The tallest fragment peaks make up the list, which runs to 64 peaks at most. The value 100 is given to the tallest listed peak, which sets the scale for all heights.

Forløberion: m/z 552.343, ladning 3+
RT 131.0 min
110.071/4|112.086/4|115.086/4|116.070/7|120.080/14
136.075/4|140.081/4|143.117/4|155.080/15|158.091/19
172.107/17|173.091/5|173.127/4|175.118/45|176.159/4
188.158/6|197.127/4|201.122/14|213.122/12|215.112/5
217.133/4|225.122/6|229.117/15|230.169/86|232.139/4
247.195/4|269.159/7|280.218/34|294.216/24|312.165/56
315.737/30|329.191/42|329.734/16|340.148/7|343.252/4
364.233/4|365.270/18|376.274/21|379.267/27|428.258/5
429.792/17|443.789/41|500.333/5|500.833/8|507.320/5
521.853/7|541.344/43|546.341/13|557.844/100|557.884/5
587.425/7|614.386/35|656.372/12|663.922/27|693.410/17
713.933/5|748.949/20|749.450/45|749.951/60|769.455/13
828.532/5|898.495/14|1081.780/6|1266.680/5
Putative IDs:
* (+229.16)-K(+229.16)AVELDLVPGR | high
Mods: a TMT 6/10/11-plex tag on the N-terminus and a TMT 6/10/11-plex tag on K1 | Theoretical neutral mass: 1654.0183 Da | Backbone bonds with an ion: 10 of 10 | Order not shown by the fragments: none
Fragment assignments:
110.071/4 unknown|112.086/4 R-NH3 immonium|115.086/4 unknown|116.070/7 unknown|120.080/14 unknown
136.075/4 unknown|140.081/4 unknown|143.117/4 unknown|155.080/15 internal PG|158.091/19 y1-NH3+
172.107/17 unknown|173.091/5 unknown|173.127/4 unknown|175.118/45 y1+|176.159/4 unknown
188.158/6 unknown|197.127/4 internal VP|201.122/14 internal VE-CO|213.122/12 unknown|215.112/5 y2-NH3+
217.133/4 unknown|225.122/6 unknown|229.117/15 internal VE|230.169/86 whole tag|232.139/4 y2+
247.195/4 unknown|269.159/7 unknown|280.218/34 unknown|294.216/24 b1++|312.165/56 y3-NH3+
315.737/30 unknown|329.191/42 y3+|329.734/16 b2++|340.148/7 unknown|343.252/4 unknown
364.233/4 unknown|365.270/18 unknown|376.274/21 unknown|379.267/27 b3++|428.258/5 y4+
429.792/17 unknown|443.789/41 b4++|500.333/5 b5++|500.833/8 unknown|507.320/5 unknown
521.853/7 unknown|541.344/43 y5+|546.341/13 precursor-H2O+++|557.844/100 b6++|557.884/5 unknown
587.425/7 b1+|614.386/35 b7++|656.372/12 y6+|663.922/27 b8++|693.410/17 unknown
713.933/5 unknown|748.949/20 unknown|749.450/45 unknown|749.951/60 unknown|769.455/13 y7+
828.532/5 unknown|898.495/14 y8+|1081.780/6 unknown|1266.680/5 unknown

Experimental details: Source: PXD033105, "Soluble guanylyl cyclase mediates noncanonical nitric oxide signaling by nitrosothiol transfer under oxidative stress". Species in the dataset: Mus musculus and Rattus norvegicus. The digesting enzyme was trypsin. Instrument: Q Exactive HF.